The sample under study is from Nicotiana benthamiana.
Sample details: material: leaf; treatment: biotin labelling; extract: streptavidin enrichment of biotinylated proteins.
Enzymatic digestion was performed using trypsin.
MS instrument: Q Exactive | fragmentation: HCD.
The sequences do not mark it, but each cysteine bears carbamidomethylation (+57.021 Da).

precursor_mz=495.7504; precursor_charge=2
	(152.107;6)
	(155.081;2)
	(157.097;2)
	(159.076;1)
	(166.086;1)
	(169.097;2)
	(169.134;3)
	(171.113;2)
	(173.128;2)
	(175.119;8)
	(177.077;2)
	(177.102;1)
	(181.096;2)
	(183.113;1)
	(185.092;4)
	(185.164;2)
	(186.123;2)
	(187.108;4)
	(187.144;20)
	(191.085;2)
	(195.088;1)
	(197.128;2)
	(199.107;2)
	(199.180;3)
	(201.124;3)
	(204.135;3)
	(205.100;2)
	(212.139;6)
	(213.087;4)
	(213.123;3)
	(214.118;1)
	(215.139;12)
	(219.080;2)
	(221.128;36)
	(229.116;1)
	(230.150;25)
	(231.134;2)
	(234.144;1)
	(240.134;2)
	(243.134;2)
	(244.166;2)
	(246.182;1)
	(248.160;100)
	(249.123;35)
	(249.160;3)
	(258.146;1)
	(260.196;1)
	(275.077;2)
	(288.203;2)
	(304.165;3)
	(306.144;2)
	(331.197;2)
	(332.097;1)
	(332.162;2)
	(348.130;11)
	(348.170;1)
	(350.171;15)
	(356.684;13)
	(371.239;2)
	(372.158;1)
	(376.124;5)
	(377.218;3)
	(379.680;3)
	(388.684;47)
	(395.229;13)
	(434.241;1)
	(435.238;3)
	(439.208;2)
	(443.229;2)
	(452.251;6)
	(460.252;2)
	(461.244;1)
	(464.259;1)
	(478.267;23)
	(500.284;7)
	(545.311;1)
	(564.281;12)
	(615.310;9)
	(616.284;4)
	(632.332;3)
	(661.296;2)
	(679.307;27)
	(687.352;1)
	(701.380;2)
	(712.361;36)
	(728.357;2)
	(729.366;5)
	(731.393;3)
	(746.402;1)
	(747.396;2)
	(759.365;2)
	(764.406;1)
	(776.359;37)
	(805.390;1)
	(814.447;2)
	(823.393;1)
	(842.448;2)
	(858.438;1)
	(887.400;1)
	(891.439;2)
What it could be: {"LTPDEM(ox)LR": "very high, 99%"}
Mods: oxidation on M6
Elemental formula: C41H71N11O15S
Monoisotopic mass: 989.4852 Da
Precursor mass error: +1.1 ppm
Backbone bonds with an ion: 7 of 7
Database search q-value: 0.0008
Order not fixed by the main ion series: none
Peaks accounted for:
y1+	175.119
y2+	288.203
y3+	435.238
y4+	564.281
y5+	679.307
y6+	776.359
y6++	388.684
y7++	439.208
b2+	215.139
y3-CH4SO+	371.239
y4-CH4SO+	500.284
y5-CH4SO+	615.310
y5-H2O+	661.296
y6-CH4SO+	712.361
y6-CH4SO++	356.684
y6-H2O++	379.680
b2-H2O+	197.128
a2+	187.144